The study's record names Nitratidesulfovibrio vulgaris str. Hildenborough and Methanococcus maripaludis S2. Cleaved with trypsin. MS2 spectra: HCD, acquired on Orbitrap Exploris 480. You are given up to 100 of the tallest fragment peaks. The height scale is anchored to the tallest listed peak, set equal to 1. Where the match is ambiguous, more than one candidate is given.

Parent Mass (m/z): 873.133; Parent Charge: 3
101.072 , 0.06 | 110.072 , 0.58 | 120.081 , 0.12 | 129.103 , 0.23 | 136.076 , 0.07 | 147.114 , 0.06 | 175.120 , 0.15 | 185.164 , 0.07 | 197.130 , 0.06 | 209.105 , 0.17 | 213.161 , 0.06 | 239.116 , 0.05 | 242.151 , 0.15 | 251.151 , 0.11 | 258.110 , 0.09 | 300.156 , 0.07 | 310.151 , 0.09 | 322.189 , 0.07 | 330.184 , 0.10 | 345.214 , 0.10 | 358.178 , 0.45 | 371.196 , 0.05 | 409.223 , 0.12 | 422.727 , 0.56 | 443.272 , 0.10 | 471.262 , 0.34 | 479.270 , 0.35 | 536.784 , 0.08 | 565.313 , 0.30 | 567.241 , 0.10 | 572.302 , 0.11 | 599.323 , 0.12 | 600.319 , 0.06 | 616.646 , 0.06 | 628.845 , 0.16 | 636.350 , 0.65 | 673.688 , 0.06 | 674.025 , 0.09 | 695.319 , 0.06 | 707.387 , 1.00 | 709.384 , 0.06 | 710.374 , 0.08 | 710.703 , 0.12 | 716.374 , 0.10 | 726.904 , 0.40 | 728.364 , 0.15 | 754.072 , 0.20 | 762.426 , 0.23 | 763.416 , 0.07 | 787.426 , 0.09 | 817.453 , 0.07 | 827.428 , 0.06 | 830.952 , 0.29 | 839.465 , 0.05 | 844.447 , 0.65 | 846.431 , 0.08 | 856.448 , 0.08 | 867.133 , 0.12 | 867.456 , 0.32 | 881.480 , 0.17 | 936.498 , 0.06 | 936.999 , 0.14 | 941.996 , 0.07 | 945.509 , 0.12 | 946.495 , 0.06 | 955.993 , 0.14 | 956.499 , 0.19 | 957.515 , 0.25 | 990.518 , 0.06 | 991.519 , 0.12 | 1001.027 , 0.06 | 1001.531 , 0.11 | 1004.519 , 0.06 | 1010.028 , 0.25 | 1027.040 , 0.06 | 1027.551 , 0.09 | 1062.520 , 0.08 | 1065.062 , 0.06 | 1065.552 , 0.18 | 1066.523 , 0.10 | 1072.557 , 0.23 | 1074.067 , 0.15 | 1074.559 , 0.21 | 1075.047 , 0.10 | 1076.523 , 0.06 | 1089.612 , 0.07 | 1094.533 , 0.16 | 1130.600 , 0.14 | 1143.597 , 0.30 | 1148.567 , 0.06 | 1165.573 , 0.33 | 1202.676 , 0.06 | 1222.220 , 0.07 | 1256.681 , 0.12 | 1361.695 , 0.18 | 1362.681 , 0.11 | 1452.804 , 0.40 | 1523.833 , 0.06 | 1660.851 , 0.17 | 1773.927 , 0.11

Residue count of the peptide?
Residue count: 24.

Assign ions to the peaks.
y1 at 175.120 | y2 at 322.189 | y3 at 409.223 | y5 at 565.313 | y6 at 636.350 | y7 at 707.387 | y8 at 844.447 | y8++ at 422.727 | y9++ at 479.270 | y10 at 1072.557 | y10++ at 536.784 | y11 at 1143.597 | y11++ at 572.302 | y12 at 1256.681 | y12++ at 628.845 | y14 at 1452.804 | y14++ at 726.904 | y15 at 1523.833 | y15++ at 762.426 | y16++ at 830.952 | y17++ at 881.480 | y18++ at 945.509 | y19++ at 1010.028 | y20++ at 1074.067 | y21++ at 1130.600 | y21+++ at 754.072 | b3 at 358.178 | b4 at 471.262 | b5 at 599.323 | b6 at 728.364 | b9 at 1094.533 | b10 at 1165.573 | b12 at 1361.695 | b15 at 1660.851 | b16 at 1773.927 | b17++ at 955.993 | b18++ at 991.519 | b19++ at 1027.040 | y8-NH3 at 827.428 | y18-H2O++ at 936.498 | y18-NH3++ at 936.999 | y19-H2O++ at 1001.027 | y20-H2O++ at 1065.062 | y20-NH3++ at 1065.552 | b9-H2O at 1076.523 | a3 at 330.184 | p-NH3+++ at 867.456 | internal VL-CO at 185.164 | internal PV at 197.130 | internal HA at 209.105 | internal VL at 213.161 | internal TH at 239.116 | internal LQ at 242.151 | internal LH at 251.151 | internal QE at 258.110 | internal IAD at 300.156 | internal THA at 310.151 | internal LQE at 371.196 | Imm-Q at 101.072 | Imm-H at 110.072 | Imm-F at 120.081 | b17++ isotope at 956.499 | y19-H2O++ isotope at 1001.531 | y20++ isotope at 1074.559

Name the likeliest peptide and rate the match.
{"(pyro)-QFVLQEQTHAPVIADLHAAGVSFR": 0.99}